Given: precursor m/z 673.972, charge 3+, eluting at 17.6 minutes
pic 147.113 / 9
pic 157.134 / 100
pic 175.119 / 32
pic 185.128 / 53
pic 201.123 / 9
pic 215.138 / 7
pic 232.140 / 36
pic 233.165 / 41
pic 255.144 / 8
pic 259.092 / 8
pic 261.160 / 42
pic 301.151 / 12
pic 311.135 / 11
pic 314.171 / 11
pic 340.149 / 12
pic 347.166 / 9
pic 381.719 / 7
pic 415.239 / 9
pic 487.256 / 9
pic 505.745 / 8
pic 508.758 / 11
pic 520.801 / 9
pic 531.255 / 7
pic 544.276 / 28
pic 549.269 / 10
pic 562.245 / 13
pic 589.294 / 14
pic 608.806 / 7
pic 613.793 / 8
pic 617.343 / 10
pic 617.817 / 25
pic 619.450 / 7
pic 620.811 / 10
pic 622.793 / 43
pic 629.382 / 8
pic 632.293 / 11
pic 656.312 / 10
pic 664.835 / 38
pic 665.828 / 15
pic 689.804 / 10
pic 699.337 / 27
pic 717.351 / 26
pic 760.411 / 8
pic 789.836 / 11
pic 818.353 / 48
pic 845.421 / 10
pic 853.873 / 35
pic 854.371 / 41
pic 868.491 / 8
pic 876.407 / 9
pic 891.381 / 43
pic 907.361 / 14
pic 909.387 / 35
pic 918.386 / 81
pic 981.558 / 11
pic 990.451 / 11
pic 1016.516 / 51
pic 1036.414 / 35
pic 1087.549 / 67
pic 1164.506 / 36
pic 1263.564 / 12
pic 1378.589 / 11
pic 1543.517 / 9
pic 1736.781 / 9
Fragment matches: 175.12 y1 +R, 562.25 y4 +EEE, 907.36 y7 +TED, 1036.41 y8 +E, 1164.51 y9 +K, 1263.56 y10 +V, 632.29 y10++, 1378.59 y11 +D, 689.80 y11++, 789.84 y13++ +AE, 818.35 y14++ +G, 853.87 y15++ +A, 918.39 y16++ +E, 185.13 b2 +AI, 314.17 b3 +E, 909.39 y16-H2O++, 157.13 a2, 854.37 y15++ isotope
Match: AIEAGAEDVKETEDEEER - high
Backbone bonds with an ion: 11 of 17
Observed mass: 2018.894 Da

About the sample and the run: This one is from Homo sapiens. Sample conditions: run type: fraction series; strain: Hep3B; material: cells; health: hepatocellular carcinoma; method: Q Exactive, data-dependent LC-MS/MS; fraction: fraction 2. Ions fragmented via HCD.